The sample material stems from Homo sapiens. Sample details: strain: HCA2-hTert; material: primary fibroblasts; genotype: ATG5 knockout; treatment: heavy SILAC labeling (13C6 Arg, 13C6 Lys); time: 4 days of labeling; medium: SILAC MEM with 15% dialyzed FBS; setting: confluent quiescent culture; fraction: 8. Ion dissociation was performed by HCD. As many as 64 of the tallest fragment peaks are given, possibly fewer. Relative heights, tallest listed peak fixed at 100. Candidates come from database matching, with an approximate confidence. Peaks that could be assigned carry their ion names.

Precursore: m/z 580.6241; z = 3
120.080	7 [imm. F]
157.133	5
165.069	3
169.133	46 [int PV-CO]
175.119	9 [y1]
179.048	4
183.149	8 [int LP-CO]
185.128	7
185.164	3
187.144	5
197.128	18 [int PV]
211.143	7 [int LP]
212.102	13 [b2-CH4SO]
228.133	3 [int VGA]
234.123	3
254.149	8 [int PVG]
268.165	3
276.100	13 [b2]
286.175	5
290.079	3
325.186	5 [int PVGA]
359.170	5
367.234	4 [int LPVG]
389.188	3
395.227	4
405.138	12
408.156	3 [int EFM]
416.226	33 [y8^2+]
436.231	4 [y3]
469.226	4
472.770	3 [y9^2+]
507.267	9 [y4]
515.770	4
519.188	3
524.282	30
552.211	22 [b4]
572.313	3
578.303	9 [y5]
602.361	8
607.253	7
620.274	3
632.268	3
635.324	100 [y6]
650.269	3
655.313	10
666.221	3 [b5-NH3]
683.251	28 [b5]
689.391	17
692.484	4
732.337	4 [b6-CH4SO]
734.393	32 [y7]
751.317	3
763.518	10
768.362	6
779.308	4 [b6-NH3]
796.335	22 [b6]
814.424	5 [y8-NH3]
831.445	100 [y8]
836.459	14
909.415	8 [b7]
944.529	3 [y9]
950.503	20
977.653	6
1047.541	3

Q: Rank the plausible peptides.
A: M(+15.99)QEFMILPVGAANFR
Est. probability: 99%